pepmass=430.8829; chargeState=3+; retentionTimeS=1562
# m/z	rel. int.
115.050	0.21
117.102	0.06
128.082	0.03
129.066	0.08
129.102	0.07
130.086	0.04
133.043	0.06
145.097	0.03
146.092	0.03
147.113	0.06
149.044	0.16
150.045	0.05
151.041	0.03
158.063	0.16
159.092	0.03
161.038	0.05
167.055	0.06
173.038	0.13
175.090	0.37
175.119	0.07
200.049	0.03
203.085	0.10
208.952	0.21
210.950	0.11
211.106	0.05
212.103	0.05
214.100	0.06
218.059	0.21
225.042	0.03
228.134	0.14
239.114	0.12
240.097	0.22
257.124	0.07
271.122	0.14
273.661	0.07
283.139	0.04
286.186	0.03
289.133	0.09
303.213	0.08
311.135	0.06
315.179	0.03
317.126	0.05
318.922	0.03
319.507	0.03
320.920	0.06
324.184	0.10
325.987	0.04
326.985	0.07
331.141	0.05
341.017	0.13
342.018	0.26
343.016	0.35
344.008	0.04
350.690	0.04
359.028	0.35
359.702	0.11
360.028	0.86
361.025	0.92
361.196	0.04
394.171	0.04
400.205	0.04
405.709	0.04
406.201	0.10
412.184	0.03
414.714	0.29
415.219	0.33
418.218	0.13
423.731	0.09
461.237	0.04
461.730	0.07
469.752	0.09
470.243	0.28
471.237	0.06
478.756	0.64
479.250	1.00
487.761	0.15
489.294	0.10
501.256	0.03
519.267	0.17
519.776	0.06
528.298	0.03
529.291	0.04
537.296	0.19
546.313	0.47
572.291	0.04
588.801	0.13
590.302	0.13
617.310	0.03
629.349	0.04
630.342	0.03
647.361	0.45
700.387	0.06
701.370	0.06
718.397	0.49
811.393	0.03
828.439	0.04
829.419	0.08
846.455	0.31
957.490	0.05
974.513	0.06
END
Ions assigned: y1+ +K 147.113 | y2+ +R 303.213 | y3+ +W 489.294 | y4+ +G 546.313 | y4++ 273.661 | y5+ +T 647.361 | y5++ 324.184 | y6+ +A 718.397 | y6++ 359.702 | y7+ +Q 846.455 | y7++ 423.731 | y8+ +Q 974.513 | y8++ 487.761 | y9++ +V 537.296 | y10++ +C[Carbamidomethyl] 617.310 | b2+ +GC[Carbamidomethyl] 218.059 | b3+ +V 317.126 | y1-H2O+ 129.102 | y1-NH3+ 130.086 | y2-NH3+ 286.186 | y4-NH3+ 529.291 | y5-H2O+ 629.349 | y5-H2O++ 315.179 | y6-H2O+ 700.387 | y6-NH3+ 701.370 | y7-H2O+ 828.439 | y7-NH3++ 415.219 | y8-NH3+ 957.490 | y8-H2O++ 478.756 | y8-NH3++ 479.250 | b2-H2O+ 200.049 | a3+ 289.133 | int VQ 228.134 | int QQ 257.124 | int GWR 400.205 | int TGWR 501.256 | C(cam) immonium 133.043 | W immonium 159.092
Best hit: GC[Carbamidomethyl]VQQATGWRK
Match probability: 99%
Modified residues: carbamidomethylation on C2 | Theoretical neutral mass: 1289.6299 Da | Intensity explained: 43% | Bonds covered: 10 of 10 | Organism: Homo sapiens

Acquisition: Origin (species): Homo sapiens. MS/MS fragmentation: HCD.